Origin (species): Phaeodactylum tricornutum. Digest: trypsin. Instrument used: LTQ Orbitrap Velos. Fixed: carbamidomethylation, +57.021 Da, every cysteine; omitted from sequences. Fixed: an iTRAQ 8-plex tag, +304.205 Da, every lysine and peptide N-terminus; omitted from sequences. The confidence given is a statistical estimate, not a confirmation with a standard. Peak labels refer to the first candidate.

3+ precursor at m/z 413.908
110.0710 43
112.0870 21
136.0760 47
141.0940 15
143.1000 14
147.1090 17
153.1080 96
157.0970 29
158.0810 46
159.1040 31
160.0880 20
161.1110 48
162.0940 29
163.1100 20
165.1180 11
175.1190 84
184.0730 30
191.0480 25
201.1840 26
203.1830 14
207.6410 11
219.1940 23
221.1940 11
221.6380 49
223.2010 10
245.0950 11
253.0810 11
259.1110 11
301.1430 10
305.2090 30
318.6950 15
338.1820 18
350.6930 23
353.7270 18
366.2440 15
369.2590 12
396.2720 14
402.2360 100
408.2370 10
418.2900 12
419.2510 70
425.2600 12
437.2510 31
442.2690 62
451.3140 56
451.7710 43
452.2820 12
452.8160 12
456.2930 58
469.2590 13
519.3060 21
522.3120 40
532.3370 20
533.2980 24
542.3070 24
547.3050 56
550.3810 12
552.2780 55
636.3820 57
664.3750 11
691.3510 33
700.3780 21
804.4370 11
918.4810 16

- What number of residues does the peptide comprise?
  The peptide is 7 residues long.

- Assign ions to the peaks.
  402.2360 b4^2 | 175.1190 y1 | 419.2510 b1 | 552.2780 y4 | 136.0760 Y immonium | 451.7710 b5^2 | 691.3510 y5-NH3 | 437.2510 y3 | 533.2980 b6^2 | 112.0870 R-NH3 immonium | 532.3370 b2 | 338.1820 y2 | 804.4370 y6-NH3 | 408.2370 parent-NH3^3

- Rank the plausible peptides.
  NIRDVYR
Match confidence: confident

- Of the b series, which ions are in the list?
  b1, b2, b4, b5 and b6.